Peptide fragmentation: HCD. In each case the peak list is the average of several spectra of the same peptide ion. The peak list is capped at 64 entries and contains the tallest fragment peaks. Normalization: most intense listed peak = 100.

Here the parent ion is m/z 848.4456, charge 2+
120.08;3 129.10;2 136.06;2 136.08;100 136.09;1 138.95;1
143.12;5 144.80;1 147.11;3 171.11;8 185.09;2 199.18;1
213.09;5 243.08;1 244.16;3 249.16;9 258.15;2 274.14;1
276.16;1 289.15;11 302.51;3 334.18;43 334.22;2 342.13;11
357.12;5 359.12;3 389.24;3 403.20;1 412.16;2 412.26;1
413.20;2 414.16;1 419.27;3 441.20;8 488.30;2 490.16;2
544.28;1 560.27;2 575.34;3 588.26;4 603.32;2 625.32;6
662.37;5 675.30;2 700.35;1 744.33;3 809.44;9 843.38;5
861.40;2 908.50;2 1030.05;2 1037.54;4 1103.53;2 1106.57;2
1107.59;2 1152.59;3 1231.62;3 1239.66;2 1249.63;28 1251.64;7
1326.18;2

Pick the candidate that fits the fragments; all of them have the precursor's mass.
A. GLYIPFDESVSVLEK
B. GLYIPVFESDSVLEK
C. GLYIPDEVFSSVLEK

Best fit: C
Tally of matched b and y ions: 10 for A, 10 for B and 14 for C.

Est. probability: 99%
Peak assignments:
136.08  Imm-Y
334.18  b3
1249.63  y11
342.13  internal-PDE
809.44  y7
171.11  b2
441.20  internal-PDEV
625.32  y11²⁺
213.09  internal-PD
143.12  a2
662.37  y6
588.26  internal-PDEVF
1037.54  y9
575.34  y5
147.11  y1
120.08  Imm-F
1152.59  y10
1231.62  y11-H2O
389.24  y3
185.09  internal-PD-CO
675.30  internal-PDEVFS
908.50  y8
488.30  y4
129.10  y1-H2O
258.15  y2-H2O
1103.53  b10-H2O
276.16  y2
274.14  internal-SSV